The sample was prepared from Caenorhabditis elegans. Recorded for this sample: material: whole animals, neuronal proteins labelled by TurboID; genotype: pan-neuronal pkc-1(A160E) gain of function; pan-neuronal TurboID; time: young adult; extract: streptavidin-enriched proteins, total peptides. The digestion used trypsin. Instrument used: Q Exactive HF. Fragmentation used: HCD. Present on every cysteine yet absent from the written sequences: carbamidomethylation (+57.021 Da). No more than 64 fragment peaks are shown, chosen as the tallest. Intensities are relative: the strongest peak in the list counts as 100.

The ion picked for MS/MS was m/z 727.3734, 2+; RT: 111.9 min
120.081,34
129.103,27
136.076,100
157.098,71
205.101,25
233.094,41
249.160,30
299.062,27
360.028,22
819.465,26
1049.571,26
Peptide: TMTATELFQNAVK
Match confidence: 90%
Modified residues: none | Molecular formula: C63H104N16O21S | Error: +2.7 ppm | Backbone bonds with an ion: 3 of 12 | Protein: RanBD1 domain-containing protein (ran-5, Q21961) | Protein's organism: Caenorhabditis elegans | Measured neutral mass: 1452.732 Da | Residues whose order the peaks leave open: T1-M2, T3-A4, T5-E6, L7-K13
Assigned peaks:
120.081,34 = immonium F
129.103,27 = y1-H2O
136.076,100 = ?
157.098,71 = ?
205.101,25 = a2
233.094,41 = b2
249.160,30 = ?
299.062,27 = ?
360.028,22 = ?
819.465,26 = y7
1049.571,26 = y9